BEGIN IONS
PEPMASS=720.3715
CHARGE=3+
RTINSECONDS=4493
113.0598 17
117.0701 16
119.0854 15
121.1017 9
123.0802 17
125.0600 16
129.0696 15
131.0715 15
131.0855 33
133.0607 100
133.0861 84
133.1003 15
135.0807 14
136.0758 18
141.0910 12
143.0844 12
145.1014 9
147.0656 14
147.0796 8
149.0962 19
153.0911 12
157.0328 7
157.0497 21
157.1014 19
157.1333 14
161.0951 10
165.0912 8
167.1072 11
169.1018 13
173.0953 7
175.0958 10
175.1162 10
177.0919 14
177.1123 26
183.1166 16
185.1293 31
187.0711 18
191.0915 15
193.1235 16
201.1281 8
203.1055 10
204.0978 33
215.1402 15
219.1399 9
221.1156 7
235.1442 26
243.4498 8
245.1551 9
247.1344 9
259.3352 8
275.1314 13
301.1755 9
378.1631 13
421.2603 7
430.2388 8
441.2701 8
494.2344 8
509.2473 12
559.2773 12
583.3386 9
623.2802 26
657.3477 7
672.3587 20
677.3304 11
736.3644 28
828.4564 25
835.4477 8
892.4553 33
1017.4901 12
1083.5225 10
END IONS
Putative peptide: ALLADVAENGEALGVLEATM[Oxidation]R 90%
Monoisotopic mass: 2158.0940 Da; Cleavages seen: 9 of 20
Matched peaks: y1 (175.12), y4 (494.23), y5 (623.28), y6 (736.36), y7 (835.45), y8 (892.46), b2 (185.13), b6 (583.34), b11 (1083.52), y4-CH4SO (430.24), y8-CH4SO (828.46), a2 (157.13)

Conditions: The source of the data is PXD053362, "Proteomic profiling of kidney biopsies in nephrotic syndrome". Taxonomy: Homo sapiens. Sample conditions: material: laser-microdissected kidney biopsy tissue (FFPE); clinical group: idiopathic nephrotic syndrome. The proteins had been digested by trypsin. Measured on Orbitrap Exploris 480 (HCD).